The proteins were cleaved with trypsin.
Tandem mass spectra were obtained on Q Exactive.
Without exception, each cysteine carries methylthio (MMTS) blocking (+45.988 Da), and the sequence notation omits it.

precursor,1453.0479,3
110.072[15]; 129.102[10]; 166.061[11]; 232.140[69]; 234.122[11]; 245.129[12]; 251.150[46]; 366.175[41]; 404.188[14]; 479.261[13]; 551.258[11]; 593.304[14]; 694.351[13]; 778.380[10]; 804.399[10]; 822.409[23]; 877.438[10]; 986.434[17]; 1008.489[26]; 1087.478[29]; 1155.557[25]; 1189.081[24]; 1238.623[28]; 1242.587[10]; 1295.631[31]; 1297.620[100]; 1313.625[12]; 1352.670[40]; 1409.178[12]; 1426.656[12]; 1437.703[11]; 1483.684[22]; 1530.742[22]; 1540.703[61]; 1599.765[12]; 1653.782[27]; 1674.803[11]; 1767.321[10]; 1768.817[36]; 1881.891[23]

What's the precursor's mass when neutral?
The calculation (m/z − 1.00728) × 3 returns 4356.122 Da.

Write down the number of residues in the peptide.
39 residues.

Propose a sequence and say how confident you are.
LHDLNTQWFSAGTKPFIYQEVIDLGGEPITGSQYFGN(deam)GR
P(correct): 98%

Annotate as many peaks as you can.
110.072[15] imm H; 129.102[10] ?; 166.061[11] ?; 232.140[69] y2; 234.122[11] ?; 245.129[12] int PF; 251.150[46] b2; 366.175[41] b3; 404.188[14] y4; 479.261[13] b4; 551.258[11] y5; 593.304[14] b5; 694.351[13] b6; 778.380[10] int PFIYQE; 804.399[10] b7-H2O; 822.409[23] b7; 877.438[10] ?; 986.434[17] y9; 1008.489[26] b8; 1087.478[29] y10; 1155.557[25] b9; 1189.081[24] b20++; 1238.623[28] b21++; 1242.587[10] b10; 1295.631[31] ?; 1297.620[100] y12; 1313.625[12] b11; 1352.670[40] b23++; 1409.178[12] ?; 1426.656[12] y13; 1437.703[11] ?; 1483.684[22] y14; 1530.742[22] b27++; 1540.703[61] y15; 1599.765[12] ?; 1653.782[27] y16; 1674.803[11] ?; 1767.321[10] ?; 1768.817[36] y17; 1881.891[23] y18

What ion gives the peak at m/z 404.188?
That's y4 at m/z 404.188, in other words the last 4 residues (GNGR), charge 1+.

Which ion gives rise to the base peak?
Ion y12 is the peak at m/z 1297.620: the last 12 residues (PITGSQYFGNGR), charge 1+.

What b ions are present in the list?
b2, b3, b4, b5, b6, b7, b8, b9, b10, b11, b20, b21, b23 and b27.

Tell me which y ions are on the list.
y2, y4, y5, y9, y10, y12, y13, y14, y15, y16, y17 and y18.